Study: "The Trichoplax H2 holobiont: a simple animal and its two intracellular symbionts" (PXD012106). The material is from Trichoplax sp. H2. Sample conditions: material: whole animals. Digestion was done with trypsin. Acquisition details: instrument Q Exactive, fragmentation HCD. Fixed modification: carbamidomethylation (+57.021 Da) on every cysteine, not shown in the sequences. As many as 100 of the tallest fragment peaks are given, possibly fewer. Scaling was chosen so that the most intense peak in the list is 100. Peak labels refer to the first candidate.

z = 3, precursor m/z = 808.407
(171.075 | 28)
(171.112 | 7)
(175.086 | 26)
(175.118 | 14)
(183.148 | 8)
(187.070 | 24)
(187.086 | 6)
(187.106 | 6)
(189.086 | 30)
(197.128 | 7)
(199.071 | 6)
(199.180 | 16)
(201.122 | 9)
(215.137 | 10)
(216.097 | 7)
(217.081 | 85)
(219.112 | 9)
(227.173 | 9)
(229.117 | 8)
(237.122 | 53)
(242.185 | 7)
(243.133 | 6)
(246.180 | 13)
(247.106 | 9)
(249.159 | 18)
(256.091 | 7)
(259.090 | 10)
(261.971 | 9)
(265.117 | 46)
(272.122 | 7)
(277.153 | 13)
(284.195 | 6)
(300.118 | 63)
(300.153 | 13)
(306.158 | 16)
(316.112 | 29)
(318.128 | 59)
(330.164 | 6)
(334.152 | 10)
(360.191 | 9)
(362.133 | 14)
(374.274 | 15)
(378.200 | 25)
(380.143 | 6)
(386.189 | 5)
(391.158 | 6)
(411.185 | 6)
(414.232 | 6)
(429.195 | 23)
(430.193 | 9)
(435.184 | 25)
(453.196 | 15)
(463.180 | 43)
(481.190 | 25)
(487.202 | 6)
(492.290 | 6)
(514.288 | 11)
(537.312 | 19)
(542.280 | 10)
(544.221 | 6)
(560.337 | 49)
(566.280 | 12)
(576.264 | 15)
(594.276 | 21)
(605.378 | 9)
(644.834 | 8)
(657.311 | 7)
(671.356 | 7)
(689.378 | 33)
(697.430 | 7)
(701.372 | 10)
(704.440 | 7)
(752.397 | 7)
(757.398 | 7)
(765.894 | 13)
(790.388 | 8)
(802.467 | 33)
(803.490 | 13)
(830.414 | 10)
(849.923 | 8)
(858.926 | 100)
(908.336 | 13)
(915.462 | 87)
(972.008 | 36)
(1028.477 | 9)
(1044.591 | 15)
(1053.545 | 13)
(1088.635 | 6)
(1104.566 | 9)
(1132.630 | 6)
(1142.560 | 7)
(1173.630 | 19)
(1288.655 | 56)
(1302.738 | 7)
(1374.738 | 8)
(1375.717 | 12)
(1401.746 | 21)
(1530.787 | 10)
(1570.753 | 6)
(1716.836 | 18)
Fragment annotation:
- y2 +VK, 246.180
- y3 +K, 374.274
- y5 +GE, 560.337
- y6 +E, 689.378
- y7 +L, 802.467
- y9 +EL, 1044.591
- y10 +E, 1173.630
- y11 +D, 1288.655
- y11++, 644.834
- y12 +I, 1401.746
- y12++, 701.372
- y13 +E, 1530.787
- y13++, 765.894
- y14++ +E, 830.414
- y15 +G, 1716.836
- y15++, 858.926
- y16++ +L, 915.462
- y17++ +I, 972.008
- y18++ +Y, 1053.545
- b2 +TD, 217.081
- b3 +T, 318.128
- b4 +Y, 481.190
- b5 +I, 594.276
- y9-NH3++, 514.288
- y15-H2O++, 849.923
- b2-H2O, 199.071
- b3-H2O, 300.118
- b4-H2O, 463.180
- b5-H2O, 576.264
- a2, 189.086
- a4, 453.196
- a5, 566.280
- internal-LG, 171.112
- internal-GE, 187.070
- internal-IL-CO, 199.180
- internal-ID-CO, 201.122
- internal-EI-CO, 215.137
- internal-IL, 227.173
- internal-ID, 229.117
- internal-TY-CO, 237.122
- internal-EI, 243.133
- internal-TY-H2O, 247.106
- internal-YI-CO, 249.159
- internal-EE, 259.090
- internal-TY, 265.117
- internal-YI, 277.153
- internal-ILG, 284.195
- internal-LGE, 300.153
- internal-GEE, 316.112
- internal-TYI-H2O, 360.191
- internal-DTY-H2O, 362.133
- internal-TYI, 378.200
- internal-DTY, 380.143
- internal-GEKV, 414.232
- internal-LGEE, 429.195
- internal-EEID, 487.202
Peptide call: TDTYILGEEIDEELLEGEKVK
Confidence: 99%
Modified residues: none
Theoretical neutral mass: 2422.2003 Da
Cleavages seen: 16 of 20
Source protein: Lipocalin/cytosolic fatty-acid binding domain-containing protein (TRIADDRAFT_59085, B3S4H3)
Location: 69-89